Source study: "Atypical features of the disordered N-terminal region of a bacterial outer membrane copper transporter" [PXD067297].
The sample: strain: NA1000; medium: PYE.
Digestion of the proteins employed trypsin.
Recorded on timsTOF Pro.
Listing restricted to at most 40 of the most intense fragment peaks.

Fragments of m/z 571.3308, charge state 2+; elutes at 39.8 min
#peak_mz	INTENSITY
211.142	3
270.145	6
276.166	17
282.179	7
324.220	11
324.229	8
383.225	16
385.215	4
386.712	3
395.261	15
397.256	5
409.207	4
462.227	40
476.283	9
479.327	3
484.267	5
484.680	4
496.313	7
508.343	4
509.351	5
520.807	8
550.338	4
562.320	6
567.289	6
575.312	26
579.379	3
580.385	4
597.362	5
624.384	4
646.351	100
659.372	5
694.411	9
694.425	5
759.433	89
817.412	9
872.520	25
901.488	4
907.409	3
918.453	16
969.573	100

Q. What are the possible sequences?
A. TAPLLAIADTR (prob. 99%)

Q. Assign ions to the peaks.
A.
internal PL	211.142
b3	270.145
y2	276.166
internal APL	282.179
internal PLL	324.229
b4	383.225
internal APLL	395.261
y4	462.227
y9-H2O²⁺	476.283
b5	496.313
y10²⁺	520.807
precursor-H2O²⁺	562.320
y5	575.312
y6	646.351
y7	759.433
y8	872.520
y9	969.573

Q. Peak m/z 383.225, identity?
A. The ion observed at m/z 383.225 is b4. It represents the first 4 residues (TAPL), charge 1+.

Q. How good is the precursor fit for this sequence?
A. The error is -2.8 ppm relative to the theoretical m/z of 571.3324.

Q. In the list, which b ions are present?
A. b3, b4 and b5.

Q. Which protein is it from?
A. non-specific protein-tyrosine kinase (CCNA_00163, A0A0H3C4L4), residues 658 to 668.